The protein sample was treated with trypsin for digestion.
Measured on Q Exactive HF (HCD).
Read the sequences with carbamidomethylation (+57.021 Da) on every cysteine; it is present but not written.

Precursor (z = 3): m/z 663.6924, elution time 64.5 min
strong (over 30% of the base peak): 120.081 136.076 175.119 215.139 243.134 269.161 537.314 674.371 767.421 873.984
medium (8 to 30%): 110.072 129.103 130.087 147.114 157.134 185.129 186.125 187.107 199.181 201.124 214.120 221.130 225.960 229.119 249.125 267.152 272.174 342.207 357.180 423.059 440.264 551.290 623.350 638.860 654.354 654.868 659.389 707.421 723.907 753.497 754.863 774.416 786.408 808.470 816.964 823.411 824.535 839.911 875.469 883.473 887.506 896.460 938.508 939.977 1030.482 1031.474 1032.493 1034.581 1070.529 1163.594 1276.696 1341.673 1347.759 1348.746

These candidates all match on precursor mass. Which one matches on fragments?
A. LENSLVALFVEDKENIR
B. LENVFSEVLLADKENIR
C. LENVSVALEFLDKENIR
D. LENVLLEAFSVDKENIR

C = LENVSVALEFLDKENIR.

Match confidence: high, 99%
Assignments: 175.119 = y1, 659.389 = y5, 774.416 = y6, 887.506 = y7, 1034.581 = y8, 1163.594 = y9, 1276.696 = y10, 638.860 = y10 2+, 1347.759 = y11, 674.371 = y11 2+, 723.907 = y12 2+, 767.421 = y13 2+, 816.964 = y14 2+, 873.984 = y15 2+, 938.508 = y16 2+, 243.134 = b2, 357.180 = b3, 808.470 = b8-H2O, 215.139 = a2, 120.081 = Imm-F